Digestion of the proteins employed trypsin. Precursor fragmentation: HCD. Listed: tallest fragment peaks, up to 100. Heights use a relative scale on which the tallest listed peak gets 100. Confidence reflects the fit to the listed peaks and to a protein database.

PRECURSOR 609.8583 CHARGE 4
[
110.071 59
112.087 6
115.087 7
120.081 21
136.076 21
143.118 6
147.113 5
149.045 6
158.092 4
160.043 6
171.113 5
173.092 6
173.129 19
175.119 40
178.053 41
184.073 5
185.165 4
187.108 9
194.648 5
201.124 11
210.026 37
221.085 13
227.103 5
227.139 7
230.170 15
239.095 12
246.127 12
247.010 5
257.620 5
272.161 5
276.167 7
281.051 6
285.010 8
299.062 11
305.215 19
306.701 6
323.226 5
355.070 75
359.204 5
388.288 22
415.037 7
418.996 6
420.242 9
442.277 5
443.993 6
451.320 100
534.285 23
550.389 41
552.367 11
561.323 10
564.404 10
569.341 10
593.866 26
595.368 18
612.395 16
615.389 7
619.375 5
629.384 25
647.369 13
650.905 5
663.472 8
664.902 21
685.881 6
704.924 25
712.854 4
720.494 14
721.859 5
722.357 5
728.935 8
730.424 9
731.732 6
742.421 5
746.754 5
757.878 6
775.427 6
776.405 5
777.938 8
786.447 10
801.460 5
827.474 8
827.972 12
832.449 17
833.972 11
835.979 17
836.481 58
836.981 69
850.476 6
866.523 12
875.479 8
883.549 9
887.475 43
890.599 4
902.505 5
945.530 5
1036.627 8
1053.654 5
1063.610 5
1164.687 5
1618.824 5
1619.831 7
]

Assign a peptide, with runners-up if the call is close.
AIRIDGAGK[TMTpro]AAQDSDLVK[TMTpro]
Chance of being right: 99%

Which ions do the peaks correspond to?
451.320 -> y1 | 887.475 -> b15^2+ | 550.389 -> y2 | 593.866 -> b9^2+ | 629.384 -> b10^2+ | 664.902 -> b11^2+ | 305.215 -> intact tag | 786.447 -> b13^2+ | 569.341 -> b5 | 777.938 -> b13-NH3^2+ | 728.935 -> b12^2+ | 663.472 -> y3 | 276.167 -> b5-H2O^2+ | 112.087 -> immonium R-NH3

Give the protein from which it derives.
Torsin-1A-interacting protein 1 (Tor1aip1, Q921T2, Mus musculus), residues 453 to 470.